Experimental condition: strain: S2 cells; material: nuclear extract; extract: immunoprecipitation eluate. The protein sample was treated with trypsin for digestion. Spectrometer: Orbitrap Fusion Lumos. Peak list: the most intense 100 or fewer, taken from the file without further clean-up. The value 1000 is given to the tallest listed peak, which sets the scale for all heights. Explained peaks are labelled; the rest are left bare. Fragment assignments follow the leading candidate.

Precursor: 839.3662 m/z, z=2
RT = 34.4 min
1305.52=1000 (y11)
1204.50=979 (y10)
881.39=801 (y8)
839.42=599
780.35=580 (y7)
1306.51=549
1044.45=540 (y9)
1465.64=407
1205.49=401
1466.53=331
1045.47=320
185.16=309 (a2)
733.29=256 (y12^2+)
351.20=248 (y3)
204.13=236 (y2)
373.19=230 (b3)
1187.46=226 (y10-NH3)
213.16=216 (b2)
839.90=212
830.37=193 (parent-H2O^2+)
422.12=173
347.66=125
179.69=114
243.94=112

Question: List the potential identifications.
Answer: VLC[Carbamidomethyl]TC[Carbamidomethyl]YTGDEQFGK
Match confidence: 0.99

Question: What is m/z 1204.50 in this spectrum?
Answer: The peak at m/z 1204.50 belongs to y10, i.e. the last 10 residues (CYTGDEQFGK), charge 1+.

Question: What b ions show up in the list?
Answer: b2 and b3.